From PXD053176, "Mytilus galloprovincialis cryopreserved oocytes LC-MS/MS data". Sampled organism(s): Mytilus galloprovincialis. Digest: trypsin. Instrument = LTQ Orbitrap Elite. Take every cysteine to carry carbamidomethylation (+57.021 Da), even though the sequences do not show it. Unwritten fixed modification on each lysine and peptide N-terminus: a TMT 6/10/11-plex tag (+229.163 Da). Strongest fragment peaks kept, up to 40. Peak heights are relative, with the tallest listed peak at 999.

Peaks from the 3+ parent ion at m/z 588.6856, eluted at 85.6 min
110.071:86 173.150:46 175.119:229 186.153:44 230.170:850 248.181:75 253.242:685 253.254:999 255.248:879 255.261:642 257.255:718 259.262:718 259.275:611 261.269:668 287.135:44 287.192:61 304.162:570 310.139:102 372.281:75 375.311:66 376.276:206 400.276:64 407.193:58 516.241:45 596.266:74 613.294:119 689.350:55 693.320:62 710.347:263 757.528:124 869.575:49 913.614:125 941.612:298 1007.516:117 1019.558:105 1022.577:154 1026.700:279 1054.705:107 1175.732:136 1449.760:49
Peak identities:
whole tag	230.170
y2	304.162
b5	941.612
y6	710.347
y1	175.119
b3	757.528
y5	613.294
y9	1007.516
b6	1054.705
internal PPD	310.139
a2	372.281
y5-NH3	596.266
b2	400.276
y6-NH3	693.320
b1	287.192
internal PPPD	407.193
y4	516.241
y2-NH3	287.135
Shortlist:
- GIKPSIPPPDER 0.99
Molecular formula: C74[13C]8H136N18[15N]2O22; Precursor error: +0.1 ppm; Intensity explained: 31%; Cleavages seen: 9 of 11; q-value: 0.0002; From protein: Coiled-coil-helix-coiled-coil-helix domain-containing protein 7 (MGAL_10B065794, A0A8B6EIN7); Protein's organism: Mytilus galloprovincialis; Order not fixed by the main ion series: P4-S5, P9-D10